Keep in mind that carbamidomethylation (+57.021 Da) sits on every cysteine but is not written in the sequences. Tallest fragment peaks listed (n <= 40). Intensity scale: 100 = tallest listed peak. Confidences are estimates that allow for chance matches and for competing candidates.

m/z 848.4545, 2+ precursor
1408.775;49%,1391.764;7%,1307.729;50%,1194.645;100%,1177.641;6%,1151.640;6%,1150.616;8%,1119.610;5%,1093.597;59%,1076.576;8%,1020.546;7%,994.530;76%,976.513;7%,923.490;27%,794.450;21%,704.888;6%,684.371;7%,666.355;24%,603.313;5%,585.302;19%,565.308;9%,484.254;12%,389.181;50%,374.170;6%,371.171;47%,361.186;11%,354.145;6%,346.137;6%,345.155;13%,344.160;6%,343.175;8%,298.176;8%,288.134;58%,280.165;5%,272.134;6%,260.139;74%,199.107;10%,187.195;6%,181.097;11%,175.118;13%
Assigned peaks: 175.118 [y(1) +R], 565.308 [y(4) +YLN], 666.355 [y(5) +T], 794.450 [y(6) +K], 923.490 [y(7) +E], 994.530 [y(8) +A], 1093.597 [y(9) +V], 1194.645 [y(10) +T], 1307.729 [y(11) +L], 1408.775 [y(12) +T], 704.888 [y(12)^2], 288.134 [b(2) +[Delta:H(2)C(2)]-NF], 389.181 [b(3) +T], 603.313 [b(5) +LT], 272.134 [y(2)-NH3], 976.513 [y(8)-H2O], 1076.576 [y(9)-NH3], 371.171 [b(3)-H2O], 484.254 [b(4)-H2O], 585.302 [b(5)-H2O], 684.371 [b(6)-H2O], 260.139 [a(2)], 361.186 [a(3)]
Possible peptides:
1. [Delta:H(2)C(2)]-NFTLTVAEKTYLNR (probable, 85%)
2. other (unlikely, 15%)
PTMs: an acetaldehyde adduct on the N-terminus | Theoretical neutral mass: 1694.8992 Da | Intensity explained: 86% | Bonds covered: 10 of 13 | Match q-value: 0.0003 | Protein: PKD domain containing protein (Fjoh_1873, A5FIR6) | Observed mass: 1694.894 Da

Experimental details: Organism of origin: Flavobacterium johnsoniae UW101. Recorded for this sample: strain: UW101; extract: SDS-PAGE gel bands, trypsin digest. Enzyme: trypsin. Data acquired on Orbitrap Fusion Lumos.